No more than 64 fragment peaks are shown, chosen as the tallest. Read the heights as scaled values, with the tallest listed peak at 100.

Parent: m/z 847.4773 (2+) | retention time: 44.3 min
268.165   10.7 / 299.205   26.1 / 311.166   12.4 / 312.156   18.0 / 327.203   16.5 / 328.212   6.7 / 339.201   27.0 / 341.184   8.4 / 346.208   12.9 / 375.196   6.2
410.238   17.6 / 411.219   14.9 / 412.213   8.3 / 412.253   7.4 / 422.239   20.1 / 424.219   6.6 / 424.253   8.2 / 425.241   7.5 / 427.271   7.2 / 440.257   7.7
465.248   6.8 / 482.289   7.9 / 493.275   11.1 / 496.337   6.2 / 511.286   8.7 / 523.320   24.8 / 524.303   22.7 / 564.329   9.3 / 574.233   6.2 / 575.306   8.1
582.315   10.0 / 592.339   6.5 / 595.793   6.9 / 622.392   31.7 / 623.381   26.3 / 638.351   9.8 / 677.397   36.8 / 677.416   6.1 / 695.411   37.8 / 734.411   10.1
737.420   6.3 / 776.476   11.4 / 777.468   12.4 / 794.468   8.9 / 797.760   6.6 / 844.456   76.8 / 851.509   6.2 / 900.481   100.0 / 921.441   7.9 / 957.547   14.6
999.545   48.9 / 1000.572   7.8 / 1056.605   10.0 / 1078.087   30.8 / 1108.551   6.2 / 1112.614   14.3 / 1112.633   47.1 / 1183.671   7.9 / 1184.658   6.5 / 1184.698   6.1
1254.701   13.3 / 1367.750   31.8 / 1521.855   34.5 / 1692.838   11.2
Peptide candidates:
* TAPAVAALVPDLETAVR, probability 0.99
PTMs: none
Theoretical neutral mass: 1692.9410 Da
Precursor mass error: -0.6 ppm
Share of listed intensity explained: 48%
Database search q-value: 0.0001
Taxon: Caulobacter vibrioides
Labelled peaks: {"575.306": "y5", "900.481": "y8", "999.545": "y9", "1112.633": "y10", "1183.671": "y11", "592.339": "y11 2+", "1254.701": "y12", "677.397": "y13 2+", "1521.855": "y15", "341.184": "b4", "440.257": "b5", "511.286": "b6", "582.315": "b7", "695.411": "b8", "794.468": "b9", "422.239": "b5-H2O", "493.275": "b6-H2O", "776.476": "b9-H2O", "412.253": "a5", "268.165": "int(PAV)", "312.156": "int(VPD)", "339.201": "int(APAV)", "410.238": "int(PAVAA)", "425.241": "int(LVPD)"}
Likely co-fragmented peptide: GVAVPDVVIPMSPLTAK, 2+, precursor 847.48. Ions: b4 327.203, b5 424.253, b7 638.351, b8 737.420, y8 844.456, y9 957.547

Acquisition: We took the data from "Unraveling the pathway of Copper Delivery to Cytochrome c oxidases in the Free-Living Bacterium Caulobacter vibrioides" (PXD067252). The sample was sourced from Caulobacter vibrioides NA1000. Experimental condition: strain: NA1000; material: whole cells. The peptides result from digestion with trypsin. Spectrometer: timsTOF Pro.